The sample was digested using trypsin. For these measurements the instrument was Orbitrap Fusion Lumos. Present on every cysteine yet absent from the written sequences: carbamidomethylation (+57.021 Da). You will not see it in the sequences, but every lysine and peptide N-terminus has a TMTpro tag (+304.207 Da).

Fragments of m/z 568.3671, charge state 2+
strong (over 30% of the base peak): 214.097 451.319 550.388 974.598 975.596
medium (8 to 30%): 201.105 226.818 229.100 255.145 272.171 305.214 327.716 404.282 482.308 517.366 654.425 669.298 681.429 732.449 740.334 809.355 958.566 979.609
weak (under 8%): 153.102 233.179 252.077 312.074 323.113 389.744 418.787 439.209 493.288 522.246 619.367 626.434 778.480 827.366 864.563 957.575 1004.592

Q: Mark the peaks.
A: y2+ +PR = 272.17, y4+ +PL = 482.31, y5+ +H = 619.37, y6+ +L = 732.45, b1+ +V = 404.28, b2+ +L = 517.37, b3+ +H = 654.43, b5+ +PL = 864.56, y2-NH3+ = 255.15, a3+ = 626.43, whole tag = 305.21

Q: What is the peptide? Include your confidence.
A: VLHPLPR (very likely, 95%)

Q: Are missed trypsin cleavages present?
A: No.